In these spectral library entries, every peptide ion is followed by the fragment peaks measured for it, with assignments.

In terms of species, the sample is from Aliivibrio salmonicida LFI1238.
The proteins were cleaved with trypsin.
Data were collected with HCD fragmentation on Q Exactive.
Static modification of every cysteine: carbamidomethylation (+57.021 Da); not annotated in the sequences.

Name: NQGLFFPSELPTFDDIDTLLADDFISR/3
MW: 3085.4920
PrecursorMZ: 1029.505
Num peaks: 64
226.0820 93 b2-NH3+
243.1086 266 b2+
245.1240 68 y2-NH3+
262.1507 263 y2+
283.1035 87 b3-NH3+
296.1239 101 int PSE-H2O
299.1711 67 int QGL
300.1300 332 b3+
302.0980 52 int ADD
312.1550 93 int SEL-H2O
314.1342 139 int PSE
318.1812 68 int GLF
328.1657 59
330.1654 68 int SEL
351.1660 60
375.2346 108 y3+
378.1292 125 int FDD
379.1612 79
385.2195 79 a4+
396.1875 76 b4-NH3+
402.1774 55
413.2141 179 b4+
427.2185 166 int PSEL
429.2127 77
461.2027 229 int FPSE
498.2343 86
515.2612 108
522.3034 534 y4+
526.2289 129
532.2866 56 a5+
543.2551 109 b5-NH3+
558.2196 76
560.2823 135 b5+
572.2677 55
574.2886 73
576.2302 415 int PTFDD
637.3300 458 y5+
661.3186 58
662.3278 94
673.2982 97
679.3550 55 a6+
689.3123 103 int PTFDDI
690.3229 258 b6-NH3+
707.3502 180 b6+
752.3566 491 y6+
804.3397 162
823.3936 988 y7+
887.3722 112
936.4779 999 y8+
1002.4417 140
1020.4774 76 b9+
1049.5626 213 y9+
1115.5408 68
1116.5369 116 b10-NH3+
1133.5635 184 b10+
1150.6128 199 y10+
1230.5493 60
1248.6288 56
1265.6367 367 y11+
1313.5856 67
1378.7341 60
1608.7728 61 y14+
1709.7858 54
1953.9441 60 y17+
Assignment confidence: almost certain, 99%

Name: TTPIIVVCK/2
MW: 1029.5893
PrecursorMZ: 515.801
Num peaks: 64
72.0814 260 imm V
74.0606 62 a1+
84.0449 65
84.0813 152 imm K-NH3
86.0969 999 imm L/I
87.0558 35
88.0398 31
101.0713 38
102.0553 51
104.0532 23
110.0715 248
113.0712 45
120.0809 130
129.1023 219 y1-H2O+
130.0863 129 y1-NH3+
131.0816 18
136.0757 267
143.1178 58
147.1127 113 y1+
157.0971 41
157.1335 61
158.0923 32
159.0763 33
159.0913 18
167.0926 31
171.1127 27
173.1284 133
175.1077 51 a2+
175.1189 84
183.1491 120
185.1282 23
185.1648 26
187.1441 26
192.1017 25
197.1283 26
199.1077 51
199.1804 104
201.1232 107
203.1024 36 b2+
207.1124 21
211.1440 61
215.1389 39
219.1126 27
227.1024 54
227.1754 20
237.1231 85
244.1653 28
253.0928 37
260.1966 48
265.1180 18
274.1181 45
288.2024 27
302.1133 18
307.1433 36 y2+
324.2277 21 int PII
406.2104 21 y3+
414.7541 23 y7++
415.2358 93
459.2284 27
505.2805 25 y4+
603.3700 31
618.3643 45 y5+
732.4061 20
829.4596 19
Assignment confidence: almost certain, 99%

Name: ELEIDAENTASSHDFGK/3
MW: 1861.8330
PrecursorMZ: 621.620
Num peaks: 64
129.0660 111
129.1024 253 y1-H2O+
130.0863 84 y1-NH3+
141.0659 67 int AS-H2O
147.1128 158 y1+
155.0815 41 int TA-H2O
159.0764 170 int AS
170.1176 57
171.1489 50
173.0921 98 int TA
175.1190 56
186.1237 87 y2-H2O+
187.0714 205 int DA
197.1285 848
201.0870 112 int AE
201.1234 64 int ID-CO
204.1343 385 y2+
215.1390 999 a2+
216.0979 102 int NT
225.1233 447 b2-H2O+
226.0821 60 int EN-H2O
229.1183 157 int ID
243.1339 226 b2+
244.0926 62 int EN
253.0931 53 int HD
300.1557 48 int IDA
303.2026 90
316.1136 99 int DAE
326.1713 88
327.1293 58
340.1500 166
351.2026 242 y3+
354.1657 228 b3-H2O+
372.1764 80 b3+
389.1800 40 y7++
411.1876 42
413.7234 52
427.1572 62 int SSHD
466.2306 127 y4+
498.1955 43
513.1943 41
523.7343 55 y10-NH3++
532.2427 72 y10++
579.2467 48
587.7612 90 y11-H2O++
596.7656 42 y11++
603.2878 108 y5+
614.2872 44
632.2830 83 y12++
680.7919 73 y13-H2O++
681.2855 75 y13-NH3++
689.7963 122 y13++
690.3192 136 y6+
727.3728 90
746.3464 43 y14++
777.3516 340 y7+
826.4407 104
848.3894 293 y8+
939.5256 111
949.4385 208 y9+
1038.5929 54
1046.4596 70 y10-NH3+
1063.4792 185 y10+
1192.5249 64 y11+
Assignment confidence: almost certain, 99%

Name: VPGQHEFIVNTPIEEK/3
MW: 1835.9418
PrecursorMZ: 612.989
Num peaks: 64
127.0867 169
129.1024 473 y1-H2O+
130.0864 223 y1-NH3+
136.0757 211
145.0972 568
147.1128 445 y1+
155.0815 816
157.1336 596
169.1336 154 a2+
173.0921 583
183.1493 200
185.1285 594
197.1284 297 b2+
199.1805 292
211.1443 157
215.1391 486
217.0819 267
227.1754 295
231.0977 292
243.1339 424
258.1449 179 y2-H2O+
266.1611 360
275.2078 297
276.1555 185 y2+
284.1240 999
298.2123 304
302.1346 489
338.2073 261
340.1867 160 int PIE
348.6587 258
384.1955 258
387.1872 265 y3-H2O+
391.2029 312
398.1916 200 b7++
405.1982 291 y3+
412.2664 631
415.2188 199
427.2549 197
440.7375 303
525.3510 214
549.2427 209 int PGQHE
563.8143 391
596.3879 344
615.3351 901 y5+
620.3570 445
655.8747 569
696.3101 466 int PGQHEF
712.4166 587
716.3826 243 y6+
768.9589 224
795.3773 340 b7+
809.3940 324
812.4146 190 y7-H2O+
813.4028 163 y7-NH3+
830.4247 512 y7+
908.4627 447 b8+
910.5473 330
929.4943 216 y8+
980.5143 192
1039.5883 261
1126.6217 775
1239.7058 262
1310.7455 161
1311.7467 170
Assignment confidence: almost certain, 99%